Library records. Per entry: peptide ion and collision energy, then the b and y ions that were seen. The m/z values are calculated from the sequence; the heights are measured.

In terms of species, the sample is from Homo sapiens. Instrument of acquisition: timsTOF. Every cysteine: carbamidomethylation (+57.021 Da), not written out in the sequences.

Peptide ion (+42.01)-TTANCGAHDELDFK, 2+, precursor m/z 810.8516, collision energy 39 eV
<pre>
294.181  92 <y2>
651.335  47 <y5>
1031.479  100 <y9>
1099.411  79 <b10>
1191.510  64 <y10>
1327.522  64 <b12>
1477.638  56 <y13>
</pre>

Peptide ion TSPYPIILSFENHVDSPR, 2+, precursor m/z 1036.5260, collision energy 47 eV
<pre>
359.204  77 <y3>
474.231  89 <y4>
659.340  41 <b6>
710.358  100 <y6>
824.401  51 <y7>
972.540  36 <b9>
1100.512  98 <y9>
1187.544  45 <y10>
1300.628  46 <y11>
1413.712  44 <y12>
1623.849  32 <y14>
</pre>

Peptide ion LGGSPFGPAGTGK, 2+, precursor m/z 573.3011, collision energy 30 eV
<pre>
204.134  13 <y2>
228.134  18 <b3>
305.182  16 <y3>
315.166  17 <b4>
362.203  7 <y4>
433.241  18 <y5>
530.293  86 <y6>
559.287  8 <b6>
587.315  32 <y7>
616.309  10 <b7>
734.383  20 <y8>
784.399  11 <b9>
831.436  100 <y9>
918.468  13 <y10>
942.468  6 <b11>
975.489  11 <y11>
1032.511  27 <y12>
</pre>

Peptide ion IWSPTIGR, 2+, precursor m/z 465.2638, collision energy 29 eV
<pre>
300.171  35 <b2>
446.272  34 <y4>
484.255  28 <b4>
543.325  28 <y5>
630.357  100 <y6>
816.436  24 <y7>
</pre>

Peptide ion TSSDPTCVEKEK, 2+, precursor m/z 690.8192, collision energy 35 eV
<pre>
276.155  74 <y2>
391.146  95 <b4>
404.250  36 <y3>
488.199  42 <b5>
533.293  56 <y4>
589.246  26 <b6>
632.361  34 <y5>
749.277  50 <b7>
792.392  52 <y6>
848.345  36 <b8>
893.440  100 <y7>
977.388  49 <b9>
990.492  55 <y8>
1105.483  44 <b10>
1105.519  32 <y9>
1192.551  62 <y10>
1234.526  26 <b11>
1279.583  46 <y11>
</pre>

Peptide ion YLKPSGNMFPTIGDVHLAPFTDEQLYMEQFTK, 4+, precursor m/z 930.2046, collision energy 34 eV
<pre>
262.147  46 <y4 2+>
380.703  14 <b7 2+>
395.229  39 <y3>
405.250  42 <b3>
446.223  23 <b8 2+>
473.721  48 <y7 2+>
519.758  24 <b9 2+>
523.287  27 <y4>
530.263  58 <y8 2+>
568.284  47 <b10 2+>
594.292  40 <y9 2+>
618.808  26 <b11 2+>
652.330  20 <y5>
658.813  39 <y10 2+>
703.860  27 <b13 2+>
760.399  29 <b7>
766.851  44 <y12 2+>
783.371  53 <y6>
891.439  31 <b8>
935.980  43 <b17 2+>
946.434  100 <y7>
971.498  45 <b18 2+>
1038.508  19 <b9>
1059.518  36 <y8>
1093.559  28 <b20 2+>
1144.083  24 <b21 2+>
1156.549  30 <y19 2+>
1185.060  30 <y20 2+>
1187.577  21 <y9>
1201.596  25 <b22 2+>
1266.117  22 <b23 2+>
1330.147  36 <b24 2+>
1340.652  21 <y23 2+>
1386.689  36 <b25 2+>
1468.220  23 <b26 2+>
</pre>

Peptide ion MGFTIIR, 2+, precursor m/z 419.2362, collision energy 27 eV
<pre>
288.203  29 <y2>
336.138  56 <b3>
437.185  100 <b4>
502.335  84 <y4>
550.269  62 <b5>
649.403  89 <y5>
706.425  27 <y6>
</pre>

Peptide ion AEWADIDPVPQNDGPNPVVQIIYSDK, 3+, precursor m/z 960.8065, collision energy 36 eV
<pre>
349.172  33 <y3>
387.166  48 <b3>
458.203  55 <b4>
512.235  51 <y4>
573.230  24 <b5>
581.329  54 <y10 2+>
625.319  32 <y5>
686.314  24 <b6>
686.877  100 <y12 2+>
715.388  40 <y13 2+>
738.403  11 <y6>
772.901  37 <y14 2+>
801.341  91 <b7>
866.462  57 <y7>
893.952  44 <y16 2+>
898.394  18 <b8>
942.479  76 <y17 2+>
965.530  49 <y8>
992.013  40 <y18 2+>
997.463  72 <b9>
1040.539  62 <y19 2+>
1064.599  16 <y9>
1094.515  16 <b10>
1098.053  57 <y20 2+>
1161.651  19 <y10>
1222.574  19 <b11>
1247.627  30 <y23 2+>
1275.694  25 <y11>
1372.747  20 <y12>
1508.665  22 <b14>
</pre>

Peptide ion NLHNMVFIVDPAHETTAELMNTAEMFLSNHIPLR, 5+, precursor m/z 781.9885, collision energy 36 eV
<pre>
365.193  90 <b3>
385.256  44 <y3>
428.710  95 <b7 2+>
479.236  34 <b4>
610.277  63 <b5>
614.337  44 <y10 2+>
678.858  80 <y11 2+>
709.345  50 <b6>
714.377  100 <y12 2+>
764.901  63 <y13 2+>
821.922  73 <y14 2+>
836.474  29 <y7>
856.413  77 <b7>
887.442  44 <y15 2+>
910.443  69 <b16 2+>
945.962  32 <b17 2+>
969.497  28 <b8>
1010.483  46 <b18 2+>
1094.548  20 <y19 2+>
</pre>

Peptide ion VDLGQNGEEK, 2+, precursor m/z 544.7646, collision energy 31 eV
<pre>
276.155  76 <y2>
328.187  88 <b3>
462.219  59 <y4>
576.262  70 <y5>
704.321  26 <y6>
761.342  100 <y7>
813.374  43 <b8>
874.427  98 <y8>
942.416  43 <b9>
989.453  43 <y9>
</pre>

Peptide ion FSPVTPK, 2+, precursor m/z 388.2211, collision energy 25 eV
<pre>
235.108  93 <b2>
244.166  40 <y2>
345.213  47 <y3>
444.282  34 <y4>
541.334  100 <y5>
628.366  87 <y6>
</pre>

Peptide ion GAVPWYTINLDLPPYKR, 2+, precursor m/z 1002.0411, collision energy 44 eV
<pre>
325.187  45 <b4>
563.330  52 <y4>
660.383  57 <y5>
674.330  56 <b6>
773.467  58 <y6>
888.461  30 <b8>
888.494  25 <y7>
1002.504  100 <b9>
</pre>

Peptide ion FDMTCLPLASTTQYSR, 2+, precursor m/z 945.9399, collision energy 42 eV
<pre>
262.151  25 <y2>
263.103  40 <b2>
394.143  23 <b3>
425.214  31 <y3>
495.191  47 <b4>
553.273  46 <y4>
654.321  33 <y5>
655.221  22 <b5>
755.368  31 <y6>
768.305  100 <b6>
842.400  32 <y7>
865.358  17 <b7>
913.437  39 <y8>
978.442  15 <b8>
1026.521  20 <y9>
1049.479  13 <b9>
1123.574  48 <y10>
1236.658  37 <y11>
1396.689  17 <y12>
1497.737  11 <y13>
1629.729  12 <b14>
</pre>

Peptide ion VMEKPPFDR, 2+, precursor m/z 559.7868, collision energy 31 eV
<pre>
231.116  30 <b2>
290.146  22 <y2>
360.159  35 <b3>
534.267  17 <y4>
585.307  24 <b5>
631.320  100 <y5>
759.415  24 <y6>
888.457  28 <y7>
1019.498  34 <y8>
</pre>